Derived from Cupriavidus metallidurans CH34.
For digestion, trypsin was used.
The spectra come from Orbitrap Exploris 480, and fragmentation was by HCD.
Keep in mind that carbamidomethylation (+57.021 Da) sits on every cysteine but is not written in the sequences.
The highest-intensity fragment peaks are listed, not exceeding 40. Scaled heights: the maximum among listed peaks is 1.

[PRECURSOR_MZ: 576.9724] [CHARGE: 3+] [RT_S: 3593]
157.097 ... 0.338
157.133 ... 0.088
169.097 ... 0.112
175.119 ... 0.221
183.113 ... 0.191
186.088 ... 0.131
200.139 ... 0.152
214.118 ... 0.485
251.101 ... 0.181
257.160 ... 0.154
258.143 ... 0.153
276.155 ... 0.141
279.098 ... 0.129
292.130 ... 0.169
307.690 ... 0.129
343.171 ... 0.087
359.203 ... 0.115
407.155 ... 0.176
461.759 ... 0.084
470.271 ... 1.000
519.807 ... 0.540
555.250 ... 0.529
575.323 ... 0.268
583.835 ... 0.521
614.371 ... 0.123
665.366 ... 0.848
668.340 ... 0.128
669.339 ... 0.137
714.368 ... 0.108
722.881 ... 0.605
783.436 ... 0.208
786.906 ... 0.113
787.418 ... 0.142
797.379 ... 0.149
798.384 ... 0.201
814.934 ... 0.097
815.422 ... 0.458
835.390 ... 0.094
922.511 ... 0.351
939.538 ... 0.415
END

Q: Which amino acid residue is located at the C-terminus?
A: Arginine (R)

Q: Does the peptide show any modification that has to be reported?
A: Yes. What should be reported: deamidation on N5.

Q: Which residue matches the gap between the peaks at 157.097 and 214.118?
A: Taking the difference yields 57.021, in agreement with glycine (G), residue mass 57.021.

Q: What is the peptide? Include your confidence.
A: VGGAN[Deamidated]YQVPVEVRPSR, firm, 99%

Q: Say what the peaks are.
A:
b2: 157.097
y1: 175.119
int. GGA: 186.088
b3: 214.118
int. N[Deamidated]Y-CO: 251.101
int. N[Deamidated]Y: 279.098
int. YQ: 292.130
y5++: 307.690
y3: 359.203
int. N[Deamidated]YQ: 407.155
y8-NH3++: 461.759
y8++: 470.271
y9++: 519.807
y10-NH3++: 575.323
y10++: 583.835
y5: 614.371
y11++: 665.366
y12-NH3++: 714.368
y12++: 722.881
y14++: 786.906
y15++: 815.422
y8-NH3: 922.511
y8: 939.538

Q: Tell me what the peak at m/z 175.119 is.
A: m/z 175.119, ion y1, the last residue (R), charge 1+.